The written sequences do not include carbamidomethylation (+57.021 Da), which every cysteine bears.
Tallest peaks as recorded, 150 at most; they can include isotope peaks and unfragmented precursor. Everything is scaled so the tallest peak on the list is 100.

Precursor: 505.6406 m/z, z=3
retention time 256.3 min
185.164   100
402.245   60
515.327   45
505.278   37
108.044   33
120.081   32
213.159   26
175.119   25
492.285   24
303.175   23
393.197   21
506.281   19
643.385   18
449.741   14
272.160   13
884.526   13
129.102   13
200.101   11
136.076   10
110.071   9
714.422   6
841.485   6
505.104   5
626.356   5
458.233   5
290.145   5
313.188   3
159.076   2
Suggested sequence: VISALFGLAQIVAGR (almost certain, 99%)
Modified residues: none
Formula: C70H119N19O18
Calculated mass: 1513.8980 Da
Error: +1.3 ppm
Intensity explained: 65%
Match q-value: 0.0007
Protein match: ATPase AAA-type core domain-containing protein (PP_0640, Q88Q58)
Position in protein: 42-56
Neutral mass: 1513.900 Da
Order not shown by the fragments: V1-I2, S3-F6, G7-L8, A13-G14
Labelled peaks: 185.16 -> a2+, 402.25 -> y4+, 515.33 -> y5+, 120.08 -> imm. F, 213.16 -> b2+, 175.12 -> y1+, 303.18 -> y3+, 643.39 -> y6+, 272.16 -> int(ISA), 884.53 -> y9+, 200.10 -> int(AQ), 714.42 -> y7+, 626.36 -> y6-NH3+, 159.08 -> int(SA)

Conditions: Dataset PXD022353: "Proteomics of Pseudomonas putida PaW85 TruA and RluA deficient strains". Derived from Pseudomonas putida KT2440. Recorded for this sample: strain: PaW85 (KT2440 isogenic); material: whole cells; genotype: rluA deletion; medium: M9 glucose + casamino acids; time: mid-log phase. The proteins underwent trypsin digestion. The spectra were recorded on LTQ Orbitrap XL.